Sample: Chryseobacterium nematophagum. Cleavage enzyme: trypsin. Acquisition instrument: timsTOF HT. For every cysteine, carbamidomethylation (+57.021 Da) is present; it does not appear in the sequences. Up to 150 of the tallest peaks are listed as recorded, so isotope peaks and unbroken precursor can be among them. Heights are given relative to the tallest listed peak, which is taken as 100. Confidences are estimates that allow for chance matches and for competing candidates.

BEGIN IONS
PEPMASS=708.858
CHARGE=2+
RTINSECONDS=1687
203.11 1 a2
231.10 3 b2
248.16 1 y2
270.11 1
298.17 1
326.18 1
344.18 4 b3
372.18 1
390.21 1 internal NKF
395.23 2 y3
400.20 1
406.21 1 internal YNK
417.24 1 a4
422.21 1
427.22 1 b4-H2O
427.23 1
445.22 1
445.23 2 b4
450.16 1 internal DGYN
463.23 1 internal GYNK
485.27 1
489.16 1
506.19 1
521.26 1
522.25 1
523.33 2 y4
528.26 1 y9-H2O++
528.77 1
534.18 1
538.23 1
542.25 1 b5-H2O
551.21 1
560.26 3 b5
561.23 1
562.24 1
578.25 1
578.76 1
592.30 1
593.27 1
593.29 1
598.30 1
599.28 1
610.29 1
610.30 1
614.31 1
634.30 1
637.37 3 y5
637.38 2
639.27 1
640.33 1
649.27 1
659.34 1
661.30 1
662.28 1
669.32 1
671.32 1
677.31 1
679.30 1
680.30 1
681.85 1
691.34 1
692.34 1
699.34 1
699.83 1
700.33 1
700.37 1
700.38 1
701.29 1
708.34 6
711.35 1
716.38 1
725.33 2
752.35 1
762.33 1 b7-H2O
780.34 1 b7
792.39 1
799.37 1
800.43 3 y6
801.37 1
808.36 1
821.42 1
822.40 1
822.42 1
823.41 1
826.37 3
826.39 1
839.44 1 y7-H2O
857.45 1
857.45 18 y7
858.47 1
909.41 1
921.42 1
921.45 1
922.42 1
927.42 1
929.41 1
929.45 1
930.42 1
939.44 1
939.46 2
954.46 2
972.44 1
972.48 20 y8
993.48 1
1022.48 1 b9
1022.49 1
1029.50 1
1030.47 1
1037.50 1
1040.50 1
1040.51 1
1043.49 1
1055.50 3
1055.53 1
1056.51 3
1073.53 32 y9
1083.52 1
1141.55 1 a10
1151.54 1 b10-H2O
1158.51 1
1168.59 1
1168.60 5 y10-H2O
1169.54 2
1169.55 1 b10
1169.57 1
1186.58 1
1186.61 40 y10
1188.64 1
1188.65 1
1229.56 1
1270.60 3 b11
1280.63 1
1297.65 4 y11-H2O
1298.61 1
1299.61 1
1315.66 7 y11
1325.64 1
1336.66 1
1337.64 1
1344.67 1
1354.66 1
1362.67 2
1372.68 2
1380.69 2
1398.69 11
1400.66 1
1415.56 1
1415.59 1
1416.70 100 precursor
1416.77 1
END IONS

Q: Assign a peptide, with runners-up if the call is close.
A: TELTDGYNKFTK
Reliability: almost certain, 99%

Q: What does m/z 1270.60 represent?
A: m/z 1270.60 corresponds to b11, i.e. the first 11 residues (TELTDGYNKFT), charge 1+.

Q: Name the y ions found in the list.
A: y2, y3, y4, y5, y6, y7, y8, y9, y10 and y11.